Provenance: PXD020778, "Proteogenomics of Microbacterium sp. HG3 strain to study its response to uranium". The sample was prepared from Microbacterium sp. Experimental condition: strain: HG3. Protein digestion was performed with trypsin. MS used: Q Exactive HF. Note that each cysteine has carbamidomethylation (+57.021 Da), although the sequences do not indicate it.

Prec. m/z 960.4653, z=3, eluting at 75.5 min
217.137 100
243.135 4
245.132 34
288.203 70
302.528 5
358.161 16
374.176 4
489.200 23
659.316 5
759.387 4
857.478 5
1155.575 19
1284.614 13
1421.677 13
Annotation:
288.203  y2 +LR
759.387  y6
1155.575  y11
1284.614  y12 +E
1421.677  y13 +H
245.132  b2 +ML
374.176  b3 +E
489.200  b4 +D
659.316  b6 +LG
217.137  a2
243.135  int(LE)
358.161  int(LED)
Sequences that fit:
- MLEDLGISVEFSHHEGGPGQNEIDLR	0.90
Elemental formula: C123H191N35O43S
Calculated mass: 2878.3556 Da
Mass error: +6.4 ppm
Intensity explained: 97%
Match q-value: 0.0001
Precursor neutral mass: 2878.374 Da